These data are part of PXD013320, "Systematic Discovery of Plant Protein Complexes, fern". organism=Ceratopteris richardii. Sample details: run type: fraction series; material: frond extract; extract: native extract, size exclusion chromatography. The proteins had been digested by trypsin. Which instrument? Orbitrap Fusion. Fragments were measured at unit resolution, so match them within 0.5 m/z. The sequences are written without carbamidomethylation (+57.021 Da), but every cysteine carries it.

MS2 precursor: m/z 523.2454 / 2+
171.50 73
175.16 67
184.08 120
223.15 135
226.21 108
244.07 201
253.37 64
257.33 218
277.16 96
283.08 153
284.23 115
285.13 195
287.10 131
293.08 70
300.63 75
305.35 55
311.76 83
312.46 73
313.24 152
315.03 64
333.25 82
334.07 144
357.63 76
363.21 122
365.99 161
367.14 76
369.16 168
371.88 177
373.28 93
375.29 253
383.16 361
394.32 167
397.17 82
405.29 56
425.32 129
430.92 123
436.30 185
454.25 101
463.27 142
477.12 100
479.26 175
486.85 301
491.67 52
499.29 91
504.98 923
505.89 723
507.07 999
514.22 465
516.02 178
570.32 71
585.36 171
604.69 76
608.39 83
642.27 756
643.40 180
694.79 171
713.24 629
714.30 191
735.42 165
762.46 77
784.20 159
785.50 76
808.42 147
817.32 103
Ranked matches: {"SSSAAGMAAHR": "99%"}
PTMs: none | Theoretical neutral mass: 1044.4771 Da | Mass error: -0.8 ppm | Share of listed intensity explained: 29% | Bond coverage: 6 of 10 | Observed mass: 1044.476 Da | Order not fixed by the main ion series: A9-R11
Peaks accounted for:
mz,ion
244.07,b3-H2O
293.08,y5^2
315.03,b4-H2O
333.25,b4
383.16,y3
454.25,y4
514.22,precursor-H2O^2
585.36,y5
642.27,y6
643.40,y6 iso1
713.24,y7
714.30,y7 iso1
784.20,y8